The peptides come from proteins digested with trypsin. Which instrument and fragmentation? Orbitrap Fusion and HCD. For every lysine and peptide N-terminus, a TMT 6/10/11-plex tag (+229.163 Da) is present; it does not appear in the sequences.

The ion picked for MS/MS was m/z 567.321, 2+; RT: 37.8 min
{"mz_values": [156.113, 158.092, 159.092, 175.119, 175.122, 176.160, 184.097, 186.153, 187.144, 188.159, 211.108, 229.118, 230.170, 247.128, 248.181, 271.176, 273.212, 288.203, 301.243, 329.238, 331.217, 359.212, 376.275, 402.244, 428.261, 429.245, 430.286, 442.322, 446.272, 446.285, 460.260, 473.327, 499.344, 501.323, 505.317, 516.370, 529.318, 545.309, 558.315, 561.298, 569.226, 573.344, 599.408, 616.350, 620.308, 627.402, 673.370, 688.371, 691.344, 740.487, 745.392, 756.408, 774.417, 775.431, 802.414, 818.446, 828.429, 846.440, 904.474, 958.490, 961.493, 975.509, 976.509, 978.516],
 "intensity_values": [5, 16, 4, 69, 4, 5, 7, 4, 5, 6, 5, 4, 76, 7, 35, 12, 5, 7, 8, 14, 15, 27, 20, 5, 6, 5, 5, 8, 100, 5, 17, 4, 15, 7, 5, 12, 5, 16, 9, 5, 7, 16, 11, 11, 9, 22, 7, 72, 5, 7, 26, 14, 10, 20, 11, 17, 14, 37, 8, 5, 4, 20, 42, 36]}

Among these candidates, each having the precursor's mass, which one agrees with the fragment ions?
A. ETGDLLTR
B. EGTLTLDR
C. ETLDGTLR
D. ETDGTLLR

Answer C: ETLDGTLR. Compare the matched b and y ions: 5 for A, 3 for B, 11 for C and 6 for D.

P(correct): 99%
Annotation: 158.09: y1-17, 175.12: y1, 229.12: internal-LD, 230.17: intact tag, 271.18: y2-17, 288.20: y2, 331.22: a1, 359.21: b1, 428.26: y4-18, 429.25: y4-17, 446.27: y4, 460.26: b2, 558.32: p-18(2+), 561.30: y5, 573.34: b3, 688.37: b4, 745.39: b5, 775.43: y7, 818.45: a6, 828.43: b6-18, 846.44: b6